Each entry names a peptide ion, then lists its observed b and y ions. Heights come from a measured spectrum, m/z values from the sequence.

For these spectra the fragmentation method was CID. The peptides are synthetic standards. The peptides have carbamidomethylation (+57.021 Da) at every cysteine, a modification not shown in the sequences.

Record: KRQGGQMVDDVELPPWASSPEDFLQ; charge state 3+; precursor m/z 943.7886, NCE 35
```
1) Peak: 285.20, Intensity: 1 b2+
2) Peak: 328.19, Intensity: 1 b6++
3) Peak: 393.71, Intensity: 3 b7++
4) Peak: 407.23, Intensity: 5 y3+
5) Peak: 413.26, Intensity: 2 b3+
6) Peak: 443.24, Intensity: 12 b8++
7) Peak: 470.28, Intensity: 2 b4+
8) Peak: 500.75, Intensity: 20 b9++
9) Peak: 522.26, Intensity: 3 y4+
10) Peak: 527.30, Intensity: 4 b5+
11) Peak: 558.27, Intensity: 48 b10++
12) Peak: 607.80, Intensity: 44 b11++
13) Peak: 651.30, Intensity: 1 y5+
14) Peak: 655.36, Intensity: 14 b6+
15) Peak: 672.32, Intensity: 84 b12++
16) Peak: 728.86, Intensity: 999 b13++
17) Peak: 748.35, Intensity: 61 y6+
18) Peak: 777.39, Intensity: 84 b14++
19) Peak: 786.40, Intensity: 11 b7+
20) Peak: 825.92, Intensity: 17 b15++
21) Peak: 835.38, Intensity: 42 y7+
22) Peak: 885.47, Intensity: 28 b8+
23) Peak: 918.96, Intensity: 251 b16++
24) Peak: 922.42, Intensity: 57 y8+
25) Peak: 954.48, Intensity: 127 b17++
26) Peak: 993.45, Intensity: 76 y9+
27) Peak: 997.99, Intensity: 114 b18++
28) Peak: 1000.50, Intensity: 14 b9+
29) Peak: 1041.51, Intensity: 137 b19++
30) Peak: 1090.03, Intensity: 5 b20++
31) Peak: 1115.53, Intensity: 12 b10+
32) Peak: 1154.55, Intensity: 40 b21++
33) Peak: 1179.53, Intensity: 7 y10+
34) Peak: 1212.07, Intensity: 95 b22++
35) Peak: 1214.59, Intensity: 4 b11+
36) Peak: 1276.58, Intensity: 40 y11+
37) Peak: 1285.60, Intensity: 251 b23++
38) Peak: 1342.14, Intensity: 583 b24++
39) Peak: 1373.64, Intensity: 514 y12+
40) Peak: 1456.72, Intensity: 9 b13+
41) Peak: 1486.72, Intensity: 31 y13+
42) Peak: 1615.76, Intensity: 11 y14+
43) Peak: 1650.83, Intensity: 1 b15+
44) Peak: 1714.83, Intensity: 5 y15+
45) Peak: 1829.86, Intensity: 3 y16+
46) Peak: 1836.91, Intensity: 1 b16+
47) Peak: 1944.89, Intensity: 4 y17+
```

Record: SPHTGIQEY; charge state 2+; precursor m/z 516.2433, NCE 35
```
1) Peak: 182.08, Intensity: 411 y1+
2) Peak: 185.09, Intensity: 15 b2+
3) Peak: 212.10, Intensity: 4 b4++
4) Peak: 297.16, Intensity: 3 b6++
5) Peak: 311.12, Intensity: 224 y2+
6) Peak: 322.15, Intensity: 56 b3+
7) Peak: 361.19, Intensity: 72 b7++
8) Peak: 423.20, Intensity: 36 b4+
9) Peak: 424.20, Intensity: 18 y7++
10) Peak: 425.71, Intensity: 664 b8++
11) Peak: 439.18, Intensity: 149 y3+
12) Peak: 472.73, Intensity: 16 y8++
13) Peak: 480.22, Intensity: 29 b5+
14) Peak: 552.27, Intensity: 16 y4+
15) Peak: 593.30, Intensity: 321 b6+
16) Peak: 609.29, Intensity: 12 y5+
17) Peak: 710.34, Intensity: 68 y6+
18) Peak: 721.36, Intensity: 999 b7+
19) Peak: 847.39, Intensity: 22 y7+
20) Peak: 850.41, Intensity: 741 b8+
21) Peak: 944.45, Intensity: 1 y8+
```

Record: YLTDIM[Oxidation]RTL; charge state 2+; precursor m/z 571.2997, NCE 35
```
1) Peak: 233.15, Intensity: 38 y2+
2) Peak: 277.15, Intensity: 286 b2+
3) Peak: 325.19, Intensity: 26 y5++
4) Peak: 378.20, Intensity: 97 b3+
5) Peak: 389.25, Intensity: 147 y3+
6) Peak: 433.23, Intensity: 149 y7++
7) Peak: 455.23, Intensity: 23 b7++
8) Peak: 489.77, Intensity: 48 y8++
9) Peak: 493.23, Intensity: 103 b4+
10) Peak: 505.75, Intensity: 296 b8++
11) Peak: 536.29, Intensity: 306 y4+
12) Peak: 606.31, Intensity: 86 b5+
13) Peak: 649.37, Intensity: 154 y5+
14) Peak: 753.35, Intensity: 55 b6+
15) Peak: 764.40, Intensity: 237 y6+
16) Peak: 865.44, Intensity: 999 y7+
17) Peak: 909.45, Intensity: 63 b7+
18) Peak: 978.53, Intensity: 22 y8+
19) Peak: 1010.50, Intensity: 23 b8+
```

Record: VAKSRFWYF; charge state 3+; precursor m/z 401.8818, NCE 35
```
1) Peak: 166.09, Intensity: 252 y1+
2) Peak: 171.11, Intensity: 28 b2+
3) Peak: 299.21, Intensity: 5 b3+
4) Peak: 329.15, Intensity: 37 y2+
5) Peak: 345.21, Intensity: 12 b6++
6) Peak: 386.24, Intensity: 98 b4+
7) Peak: 438.25, Intensity: 44 b7++
8) Peak: 453.22, Intensity: 3 y6++
9) Peak: 515.23, Intensity: 5 y3+
10) Peak: 517.27, Intensity: 65 y7++
11) Peak: 519.78, Intensity: 999 b8++
12) Peak: 542.34, Intensity: 2 b5+
13) Peak: 552.78, Intensity: 157 y8++
14) Peak: 662.30, Intensity: 1 y4+
15) Peak: 689.41, Intensity: 8 b6+
16) Peak: 905.43, Intensity: 1 y6+
17) Peak: 1033.53, Intensity: 1 y7+
```